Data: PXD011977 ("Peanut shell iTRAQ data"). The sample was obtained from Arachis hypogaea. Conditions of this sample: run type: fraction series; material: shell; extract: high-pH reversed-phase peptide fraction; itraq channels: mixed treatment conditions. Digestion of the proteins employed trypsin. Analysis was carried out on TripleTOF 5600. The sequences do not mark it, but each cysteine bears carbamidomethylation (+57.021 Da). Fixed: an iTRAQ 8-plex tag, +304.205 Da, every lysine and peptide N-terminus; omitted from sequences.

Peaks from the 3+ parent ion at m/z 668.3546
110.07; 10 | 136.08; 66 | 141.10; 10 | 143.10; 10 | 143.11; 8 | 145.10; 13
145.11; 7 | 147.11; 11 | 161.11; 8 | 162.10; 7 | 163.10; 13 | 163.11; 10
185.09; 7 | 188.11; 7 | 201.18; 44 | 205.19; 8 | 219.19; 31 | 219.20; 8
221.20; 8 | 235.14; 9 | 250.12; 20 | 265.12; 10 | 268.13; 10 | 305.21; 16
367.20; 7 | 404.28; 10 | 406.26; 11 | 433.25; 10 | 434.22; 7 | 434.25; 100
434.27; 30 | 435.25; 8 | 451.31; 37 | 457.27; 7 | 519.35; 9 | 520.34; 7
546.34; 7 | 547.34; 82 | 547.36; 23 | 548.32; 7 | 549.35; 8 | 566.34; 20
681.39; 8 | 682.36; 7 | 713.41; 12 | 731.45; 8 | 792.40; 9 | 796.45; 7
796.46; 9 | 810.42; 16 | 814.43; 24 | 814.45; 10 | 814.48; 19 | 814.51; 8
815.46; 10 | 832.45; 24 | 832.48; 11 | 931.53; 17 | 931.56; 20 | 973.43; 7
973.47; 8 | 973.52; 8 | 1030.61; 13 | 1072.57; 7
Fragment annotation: 136.08 imm Y, 406.26 a1, 434.25 b1, 451.31 y1, 519.35 a2, 547.34 b2, 566.34 y2, 713.41 b4-H2O, 792.40 y4-H2O, 810.42 y4, 814.45 b5-H2O, 815.46 b5-H2O 13C, 832.48 b5, 931.53 b6, 973.47 y5, 1030.61 b7, 1072.57 y6
Ranked matches: {"EIPSTVVYEDDK": 0.99}
Modified residues: only the fixed ones; Formula: C75[13C]14H143N19[15N]2O30; Share of listed intensity explained: 44%; Precursor neutral mass: 2002.042 Da; Order not shown by the fragments: P3-T5, E9-D10